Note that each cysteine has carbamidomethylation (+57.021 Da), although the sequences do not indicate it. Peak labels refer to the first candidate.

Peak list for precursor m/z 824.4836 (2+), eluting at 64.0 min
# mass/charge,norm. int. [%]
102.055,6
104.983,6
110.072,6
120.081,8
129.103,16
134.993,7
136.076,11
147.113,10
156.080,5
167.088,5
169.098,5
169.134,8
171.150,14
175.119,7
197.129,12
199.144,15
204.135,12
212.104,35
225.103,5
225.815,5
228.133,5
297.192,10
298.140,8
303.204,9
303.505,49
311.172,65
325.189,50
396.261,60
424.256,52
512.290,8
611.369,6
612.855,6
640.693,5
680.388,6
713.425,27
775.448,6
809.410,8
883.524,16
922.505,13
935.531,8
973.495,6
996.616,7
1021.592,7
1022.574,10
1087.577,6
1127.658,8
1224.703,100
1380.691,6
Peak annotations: y(1) = 147.113, y(2) = 204.135, y(3) = 303.204, y(7) = 713.425, y(9) = 883.524, y(10) = 996.616, y(11) = 1127.658, y(12) = 1224.703, y(12)^2 = 612.855, b(2) = 197.129, b(3) = 311.172, b(4) = 424.256, b(9) = 935.531, y(1)-H2O = 129.103, a(2) = 169.134, a(4) = 396.261, internal PA = 169.098, internal PN = 212.104, internal NI = 228.133, internal PAE = 298.140, internal PNI = 325.189, internal PMLGL = 512.290, imm(E) = 102.055
Top hit: VPNIPMLGLPAEIVGK
Est. probability: 99%
Competing matches: none
PTMs: none
Measured neutral mass: 1646.953 Da
Order taken from the database: V1-P2, G8-L9, P10-I13

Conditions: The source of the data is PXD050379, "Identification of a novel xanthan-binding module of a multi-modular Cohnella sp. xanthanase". Sample from Cohnella sp. Digestion enzyme: trypsin. Instrument: Q Exactive HF, HCD.